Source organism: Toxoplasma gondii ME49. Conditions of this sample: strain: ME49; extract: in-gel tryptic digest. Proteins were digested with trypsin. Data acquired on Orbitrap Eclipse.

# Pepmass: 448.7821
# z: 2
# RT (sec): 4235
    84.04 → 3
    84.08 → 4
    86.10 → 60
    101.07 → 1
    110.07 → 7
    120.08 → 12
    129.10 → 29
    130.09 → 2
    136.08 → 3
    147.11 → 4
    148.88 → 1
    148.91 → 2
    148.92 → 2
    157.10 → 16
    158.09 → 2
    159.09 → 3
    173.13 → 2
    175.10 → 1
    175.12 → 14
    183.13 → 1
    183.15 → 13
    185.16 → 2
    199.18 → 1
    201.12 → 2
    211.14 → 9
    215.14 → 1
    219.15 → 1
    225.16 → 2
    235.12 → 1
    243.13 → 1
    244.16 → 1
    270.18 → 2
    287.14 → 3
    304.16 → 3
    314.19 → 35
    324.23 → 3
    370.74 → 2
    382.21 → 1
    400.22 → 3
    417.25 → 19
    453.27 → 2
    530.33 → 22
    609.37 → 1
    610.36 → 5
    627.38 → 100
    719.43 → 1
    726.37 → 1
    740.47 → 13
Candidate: GVLPLLER
Conf.: high
PTMs: none
Formula: C41H73N11O11
Calculated monoisotopic mass: 895.5491 Da
Error: +0.6 ppm
Bond coverage: 6 of 7
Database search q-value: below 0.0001
Protein: Pre-mRNA processing splicing factor PRP8 (PRP8, A0A125YYU2)
Residues: 845-852
Observed mass: 895.550 Da
Order not shown by the fragments: G1-V2
Marked peaks: y1 (175.12), y2 (304.16), y3 (417.25), y4 (530.33), y5 (627.38), y5^2 (314.19), y6 (740.47), y6^2 (370.74), b2 (157.10), b3 (270.18), y1-17 (158.09), y2-17 (287.14), y3-17 (400.22), y5-18 (609.37), y5-17 (610.36), a2 (129.10), internal-LP-28 (183.15), internal-LP (211.14), internal-LE-28 (215.14), internal-LE (243.13), internal-LPL (324.23), internal-PLLE (453.27), immonium E-18 (84.04), immonium L/I (86.10)